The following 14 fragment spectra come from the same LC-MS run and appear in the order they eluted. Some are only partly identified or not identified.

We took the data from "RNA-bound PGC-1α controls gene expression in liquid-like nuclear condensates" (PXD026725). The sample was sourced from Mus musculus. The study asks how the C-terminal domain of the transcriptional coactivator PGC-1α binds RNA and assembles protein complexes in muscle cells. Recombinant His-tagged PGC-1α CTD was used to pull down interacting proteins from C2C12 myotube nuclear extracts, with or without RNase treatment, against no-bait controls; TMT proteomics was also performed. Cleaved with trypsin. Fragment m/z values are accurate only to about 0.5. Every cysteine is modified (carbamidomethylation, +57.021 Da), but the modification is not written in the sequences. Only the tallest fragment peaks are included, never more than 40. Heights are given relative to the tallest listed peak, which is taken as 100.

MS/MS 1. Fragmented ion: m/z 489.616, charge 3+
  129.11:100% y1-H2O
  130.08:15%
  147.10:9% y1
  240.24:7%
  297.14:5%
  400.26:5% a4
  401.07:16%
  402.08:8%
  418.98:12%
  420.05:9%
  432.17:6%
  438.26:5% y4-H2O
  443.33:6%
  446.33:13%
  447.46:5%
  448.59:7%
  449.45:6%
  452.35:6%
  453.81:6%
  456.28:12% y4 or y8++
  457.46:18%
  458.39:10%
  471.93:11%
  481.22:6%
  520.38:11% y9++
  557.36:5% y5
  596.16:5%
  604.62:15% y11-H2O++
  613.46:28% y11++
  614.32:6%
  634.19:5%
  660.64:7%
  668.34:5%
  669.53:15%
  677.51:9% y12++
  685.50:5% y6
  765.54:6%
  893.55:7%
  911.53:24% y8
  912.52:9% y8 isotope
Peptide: LKGEKPEKTATHK - 99%
Modifications: none | Molecular formula: C64H111N19O20 | Intensity explained: 51% | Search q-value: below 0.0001 | Neutral mass: 1465.826 Da

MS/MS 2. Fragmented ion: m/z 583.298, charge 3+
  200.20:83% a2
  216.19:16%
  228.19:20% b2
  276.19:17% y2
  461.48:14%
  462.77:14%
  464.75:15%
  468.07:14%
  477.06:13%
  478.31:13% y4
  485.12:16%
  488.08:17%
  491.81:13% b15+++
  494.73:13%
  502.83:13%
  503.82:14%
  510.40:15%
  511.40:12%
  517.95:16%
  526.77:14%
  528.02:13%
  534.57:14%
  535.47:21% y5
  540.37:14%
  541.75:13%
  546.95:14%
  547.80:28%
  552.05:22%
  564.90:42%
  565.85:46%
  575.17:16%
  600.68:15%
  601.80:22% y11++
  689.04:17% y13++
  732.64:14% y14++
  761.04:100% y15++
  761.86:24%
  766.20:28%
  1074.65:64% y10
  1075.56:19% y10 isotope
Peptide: NIGSSSKPGEKKGSDEK - 99%
Modifications: none | Molecular formula: C71H122N22O29 | Intensity explained: 44% | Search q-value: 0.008 | Neutral mass: 1746.872 Da

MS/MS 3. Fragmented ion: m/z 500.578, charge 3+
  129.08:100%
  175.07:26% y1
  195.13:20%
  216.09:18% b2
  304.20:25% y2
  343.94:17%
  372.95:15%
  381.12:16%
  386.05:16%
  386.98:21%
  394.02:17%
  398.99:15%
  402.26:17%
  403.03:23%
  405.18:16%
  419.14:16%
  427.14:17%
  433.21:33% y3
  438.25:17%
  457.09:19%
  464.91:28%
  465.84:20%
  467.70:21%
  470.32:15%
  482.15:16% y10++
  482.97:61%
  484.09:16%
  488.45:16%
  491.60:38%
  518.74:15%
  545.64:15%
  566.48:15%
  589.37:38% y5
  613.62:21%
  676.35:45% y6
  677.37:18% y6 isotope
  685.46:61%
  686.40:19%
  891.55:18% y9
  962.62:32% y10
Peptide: SQGHKAGSASGVEER - 99%
Modifications: none | Molecular formula: C59H98N22O24 | Intensity explained: 27% | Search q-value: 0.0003 | Neutral mass: 1498.712 Da

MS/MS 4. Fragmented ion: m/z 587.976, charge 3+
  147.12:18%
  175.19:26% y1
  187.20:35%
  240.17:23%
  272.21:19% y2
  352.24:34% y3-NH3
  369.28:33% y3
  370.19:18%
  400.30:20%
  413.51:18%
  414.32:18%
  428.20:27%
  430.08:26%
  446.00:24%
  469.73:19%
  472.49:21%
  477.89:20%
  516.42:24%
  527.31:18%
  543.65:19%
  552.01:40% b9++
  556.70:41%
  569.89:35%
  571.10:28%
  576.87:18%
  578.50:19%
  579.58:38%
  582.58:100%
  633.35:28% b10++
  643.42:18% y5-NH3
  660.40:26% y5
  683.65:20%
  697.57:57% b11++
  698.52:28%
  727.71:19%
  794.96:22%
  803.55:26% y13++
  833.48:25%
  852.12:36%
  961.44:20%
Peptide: RSTRPTQQFYQPPR - 99%
Modifications: none | Molecular formula: C77H120N26O22 | Intensity explained: 28% | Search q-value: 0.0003 | Neutral mass: 1760.906 Da

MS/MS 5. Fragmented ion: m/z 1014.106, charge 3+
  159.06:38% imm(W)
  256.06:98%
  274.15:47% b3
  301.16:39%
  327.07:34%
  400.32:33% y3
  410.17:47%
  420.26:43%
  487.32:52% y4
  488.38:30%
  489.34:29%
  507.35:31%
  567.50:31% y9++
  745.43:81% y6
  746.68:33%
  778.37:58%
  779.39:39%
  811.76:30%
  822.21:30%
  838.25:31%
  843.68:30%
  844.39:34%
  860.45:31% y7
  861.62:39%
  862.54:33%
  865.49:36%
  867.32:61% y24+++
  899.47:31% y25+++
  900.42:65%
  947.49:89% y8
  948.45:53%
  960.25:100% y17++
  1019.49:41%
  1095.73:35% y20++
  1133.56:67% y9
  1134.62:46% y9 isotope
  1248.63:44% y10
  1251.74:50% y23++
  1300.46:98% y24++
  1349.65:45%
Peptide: DGTAPPPQSPSSPGSGQDEDWSDEESPRK - 99%
Modifications: none | Molecular formula: C125H186N36O53 | Intensity explained: 50% | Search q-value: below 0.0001 | Neutral mass: 3039.296 Da

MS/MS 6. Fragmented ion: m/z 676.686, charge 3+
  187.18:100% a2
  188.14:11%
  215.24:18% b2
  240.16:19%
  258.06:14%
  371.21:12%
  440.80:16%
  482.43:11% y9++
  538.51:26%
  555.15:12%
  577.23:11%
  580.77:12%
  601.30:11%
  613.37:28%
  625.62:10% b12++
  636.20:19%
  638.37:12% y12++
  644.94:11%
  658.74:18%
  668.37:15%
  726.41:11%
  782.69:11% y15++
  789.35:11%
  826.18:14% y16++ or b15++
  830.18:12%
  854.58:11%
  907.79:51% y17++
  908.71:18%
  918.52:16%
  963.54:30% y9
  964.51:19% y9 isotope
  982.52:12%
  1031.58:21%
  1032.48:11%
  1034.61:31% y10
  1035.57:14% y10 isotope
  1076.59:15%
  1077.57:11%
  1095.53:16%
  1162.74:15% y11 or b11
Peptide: TIYSSSNLKAPSKLCSGSK - 99%
Modifications: only the fixed ones | Molecular formula: C86H146N24O30S | Intensity explained: 46% | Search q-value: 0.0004 | Neutral mass: 2027.036 Da

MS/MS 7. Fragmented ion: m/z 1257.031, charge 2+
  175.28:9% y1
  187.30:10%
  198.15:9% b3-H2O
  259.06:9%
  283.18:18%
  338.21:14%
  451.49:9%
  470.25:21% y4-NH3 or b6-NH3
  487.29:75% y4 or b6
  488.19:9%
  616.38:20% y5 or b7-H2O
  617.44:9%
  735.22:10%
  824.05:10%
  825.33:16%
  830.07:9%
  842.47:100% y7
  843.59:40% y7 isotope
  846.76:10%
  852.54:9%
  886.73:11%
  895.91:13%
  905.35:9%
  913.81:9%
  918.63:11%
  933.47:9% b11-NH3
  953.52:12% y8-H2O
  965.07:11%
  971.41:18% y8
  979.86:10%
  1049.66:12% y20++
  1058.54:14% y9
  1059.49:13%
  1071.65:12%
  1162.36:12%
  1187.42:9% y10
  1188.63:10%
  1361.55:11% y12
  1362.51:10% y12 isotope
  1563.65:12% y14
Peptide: GGTISAFDGGSDSSSESEPEEPQSR - 90%
Modifications: none | Molecular formula: C100H153N29O47 | Intensity explained: 59% | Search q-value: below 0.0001 | Neutral mass: 2512.047 Da

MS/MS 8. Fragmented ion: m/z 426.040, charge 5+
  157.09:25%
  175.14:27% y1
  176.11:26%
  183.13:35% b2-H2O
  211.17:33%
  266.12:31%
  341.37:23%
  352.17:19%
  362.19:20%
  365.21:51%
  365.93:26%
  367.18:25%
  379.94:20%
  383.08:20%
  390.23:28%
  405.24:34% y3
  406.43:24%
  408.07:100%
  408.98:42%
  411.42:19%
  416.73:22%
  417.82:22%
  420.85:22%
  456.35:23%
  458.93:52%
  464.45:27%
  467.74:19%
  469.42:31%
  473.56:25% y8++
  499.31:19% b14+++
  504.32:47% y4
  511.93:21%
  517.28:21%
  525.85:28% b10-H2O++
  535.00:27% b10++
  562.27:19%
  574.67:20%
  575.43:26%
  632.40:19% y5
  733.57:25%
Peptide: ISGGRDFHTPIIVTKVTER - 90%
Modifications: none | Molecular formula: C94H156N28O28 | Intensity explained: 23% | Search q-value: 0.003 | Neutral mass: 2125.164 Da

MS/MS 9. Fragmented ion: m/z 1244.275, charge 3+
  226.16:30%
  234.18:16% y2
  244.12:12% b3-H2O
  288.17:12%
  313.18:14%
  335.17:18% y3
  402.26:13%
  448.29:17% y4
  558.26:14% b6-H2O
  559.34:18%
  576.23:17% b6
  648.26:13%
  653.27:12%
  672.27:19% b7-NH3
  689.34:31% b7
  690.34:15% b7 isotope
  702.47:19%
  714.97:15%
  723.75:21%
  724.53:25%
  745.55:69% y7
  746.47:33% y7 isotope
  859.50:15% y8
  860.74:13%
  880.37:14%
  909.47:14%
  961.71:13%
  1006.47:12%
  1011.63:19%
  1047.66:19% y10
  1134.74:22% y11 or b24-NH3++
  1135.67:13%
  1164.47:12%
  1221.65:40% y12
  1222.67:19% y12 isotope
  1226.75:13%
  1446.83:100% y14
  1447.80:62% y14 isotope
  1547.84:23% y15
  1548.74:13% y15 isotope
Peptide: SSSEANISSSVSKNSSSSGSSLLTPQSSSTNPSLLTSK - 90%
Modifications: none | Molecular formula: C150H256N44O66 | Intensity explained: 64% | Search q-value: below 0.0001 | Neutral mass: 3729.803 Da

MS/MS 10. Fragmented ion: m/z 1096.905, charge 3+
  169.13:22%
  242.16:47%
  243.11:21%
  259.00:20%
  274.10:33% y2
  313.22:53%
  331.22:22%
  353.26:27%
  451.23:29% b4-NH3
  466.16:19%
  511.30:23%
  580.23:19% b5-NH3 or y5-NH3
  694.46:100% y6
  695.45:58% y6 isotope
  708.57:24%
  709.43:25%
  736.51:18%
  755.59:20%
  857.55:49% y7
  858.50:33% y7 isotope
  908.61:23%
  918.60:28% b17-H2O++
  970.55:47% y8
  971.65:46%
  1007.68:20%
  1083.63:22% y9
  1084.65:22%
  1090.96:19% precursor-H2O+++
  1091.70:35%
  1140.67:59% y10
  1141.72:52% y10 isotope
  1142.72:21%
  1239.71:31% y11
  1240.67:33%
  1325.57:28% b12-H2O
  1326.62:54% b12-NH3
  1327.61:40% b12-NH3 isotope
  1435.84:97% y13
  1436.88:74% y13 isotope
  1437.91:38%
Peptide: QPIEEEASSKEDPTPSKPVVGIIYPPPEVR - 90%
Modifications: none | Molecular formula: C147H234N36O49 | Intensity explained: 60% | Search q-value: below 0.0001 | Neutral mass: 3287.693 Da

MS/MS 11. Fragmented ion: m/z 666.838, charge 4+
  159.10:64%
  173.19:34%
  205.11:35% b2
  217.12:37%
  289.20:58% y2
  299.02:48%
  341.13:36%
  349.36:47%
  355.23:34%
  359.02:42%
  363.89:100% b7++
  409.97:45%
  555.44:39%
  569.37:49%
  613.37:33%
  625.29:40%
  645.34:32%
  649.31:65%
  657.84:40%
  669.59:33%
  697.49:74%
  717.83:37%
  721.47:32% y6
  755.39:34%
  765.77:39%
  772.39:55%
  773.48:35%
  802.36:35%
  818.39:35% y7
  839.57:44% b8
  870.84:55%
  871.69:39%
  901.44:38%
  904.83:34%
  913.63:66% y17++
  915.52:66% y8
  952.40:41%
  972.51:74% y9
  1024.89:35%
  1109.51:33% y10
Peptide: FGAQKPPIPSLFSGQHGPPPYGDNR - 90%
Modifications: none | Molecular formula: C122H178N34O34 | Intensity explained: 30% | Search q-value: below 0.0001 | Neutral mass: 2663.323 Da

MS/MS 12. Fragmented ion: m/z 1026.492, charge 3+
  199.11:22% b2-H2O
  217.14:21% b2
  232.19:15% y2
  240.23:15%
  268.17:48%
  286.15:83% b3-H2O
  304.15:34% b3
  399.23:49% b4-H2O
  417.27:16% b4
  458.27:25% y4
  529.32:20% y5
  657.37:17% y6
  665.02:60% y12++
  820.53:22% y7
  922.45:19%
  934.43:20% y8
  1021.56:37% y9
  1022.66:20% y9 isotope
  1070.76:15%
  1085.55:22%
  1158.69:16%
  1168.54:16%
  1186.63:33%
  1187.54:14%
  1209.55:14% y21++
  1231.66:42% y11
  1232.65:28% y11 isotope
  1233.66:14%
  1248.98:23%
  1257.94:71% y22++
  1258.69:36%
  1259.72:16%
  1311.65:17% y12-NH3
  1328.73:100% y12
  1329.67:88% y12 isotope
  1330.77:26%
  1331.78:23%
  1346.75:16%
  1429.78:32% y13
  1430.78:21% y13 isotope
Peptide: DTSLFPFEKEGPHYTPPISNYQAPEGR - 99%
Modifications: none | Molecular formula: C140H201N35O44 | Intensity explained: 71% | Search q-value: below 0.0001 | Neutral mass: 3076.454 Da

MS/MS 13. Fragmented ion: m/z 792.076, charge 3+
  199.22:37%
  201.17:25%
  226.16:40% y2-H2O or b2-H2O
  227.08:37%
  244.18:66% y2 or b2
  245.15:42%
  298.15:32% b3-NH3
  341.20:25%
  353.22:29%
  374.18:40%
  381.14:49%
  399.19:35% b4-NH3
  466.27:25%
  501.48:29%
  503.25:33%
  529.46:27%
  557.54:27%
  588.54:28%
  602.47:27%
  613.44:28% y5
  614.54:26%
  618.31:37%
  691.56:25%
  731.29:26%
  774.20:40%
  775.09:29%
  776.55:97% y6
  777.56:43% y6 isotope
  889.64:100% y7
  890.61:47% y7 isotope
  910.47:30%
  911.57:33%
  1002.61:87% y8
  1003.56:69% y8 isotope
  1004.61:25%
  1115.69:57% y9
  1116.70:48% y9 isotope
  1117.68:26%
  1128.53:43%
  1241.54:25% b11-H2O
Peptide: QDATLDEEEDIIIIYNRVPK - 90%
Modifications: none | Molecular formula: C104H168N26O37 | Intensity explained: 49% | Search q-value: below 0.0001 | Neutral mass: 2373.206 Da

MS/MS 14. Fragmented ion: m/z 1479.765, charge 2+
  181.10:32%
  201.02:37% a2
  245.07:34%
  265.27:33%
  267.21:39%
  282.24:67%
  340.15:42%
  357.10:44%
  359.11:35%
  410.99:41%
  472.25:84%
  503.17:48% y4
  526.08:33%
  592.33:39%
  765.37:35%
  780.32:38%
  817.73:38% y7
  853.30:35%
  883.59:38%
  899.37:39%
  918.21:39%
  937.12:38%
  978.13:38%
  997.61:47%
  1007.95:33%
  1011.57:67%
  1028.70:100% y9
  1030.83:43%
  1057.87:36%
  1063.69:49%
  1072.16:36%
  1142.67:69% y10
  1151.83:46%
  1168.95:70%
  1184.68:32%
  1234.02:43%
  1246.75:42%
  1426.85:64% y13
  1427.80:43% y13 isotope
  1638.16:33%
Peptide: VEGSEPTTPFNLFIGNLNPNKSVNELK - 60%
Neutral mass: 2957.515 Da